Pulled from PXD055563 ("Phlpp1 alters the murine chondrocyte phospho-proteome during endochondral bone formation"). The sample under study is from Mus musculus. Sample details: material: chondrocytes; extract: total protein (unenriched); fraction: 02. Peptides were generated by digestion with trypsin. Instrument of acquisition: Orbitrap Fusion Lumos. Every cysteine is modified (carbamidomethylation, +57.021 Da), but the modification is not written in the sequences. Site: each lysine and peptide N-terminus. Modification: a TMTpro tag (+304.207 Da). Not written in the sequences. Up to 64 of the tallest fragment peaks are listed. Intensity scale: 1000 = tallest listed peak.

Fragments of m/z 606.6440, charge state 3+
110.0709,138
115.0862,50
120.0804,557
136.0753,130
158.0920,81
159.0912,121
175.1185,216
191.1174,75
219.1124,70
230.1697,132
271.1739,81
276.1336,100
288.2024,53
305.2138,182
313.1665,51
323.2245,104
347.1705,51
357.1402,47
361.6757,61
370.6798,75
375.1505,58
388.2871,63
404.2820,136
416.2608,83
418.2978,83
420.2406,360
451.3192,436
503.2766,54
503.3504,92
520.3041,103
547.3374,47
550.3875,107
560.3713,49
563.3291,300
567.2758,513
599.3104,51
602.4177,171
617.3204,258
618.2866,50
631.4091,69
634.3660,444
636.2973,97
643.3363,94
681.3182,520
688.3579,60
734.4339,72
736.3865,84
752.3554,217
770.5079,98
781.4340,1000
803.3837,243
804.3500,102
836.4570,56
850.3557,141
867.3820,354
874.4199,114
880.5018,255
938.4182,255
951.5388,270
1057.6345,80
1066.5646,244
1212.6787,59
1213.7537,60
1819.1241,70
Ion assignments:
- immonium F, 120.08
- y1-NH3, 158.09
- y1, 175.12
- internal FA-CO, 191.12
- internal FA, 219.11
- y2-NH3, 271.17
- internal FQ, 276.13
- y2, 288.20
- cleaved tag, 305.21
- internal AFQ, 347.17
- y3, 416.26
- b1, 420.24
- b2-CH4SO, 503.28
- y4, 563.33
- b2, 567.28
- y11-H2O^2+, 617.32
- y5, 634.37
- b3, 681.32
- b4-CH4SO, 688.36
- b4, 752.36
- y6, 781.43
- b5-CH4SO, 803.38
- b5-NH3, 850.36
- b5, 867.38
- b6-CH4SO, 874.42
- y7, 880.50
- b6, 938.42
- y8, 951.54
- y9, 1066.56
Peptide: DM[Oxidation]NADAVFAFQLR
Match confidence: confident, 99%
Modified residues: oxidation on M2; Monoisotopic mass: 1816.9103 Da; Precursor mass error: -0.0 ppm; Bond coverage: 12 of 12; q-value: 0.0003; Measured neutral mass: 1816.910 Da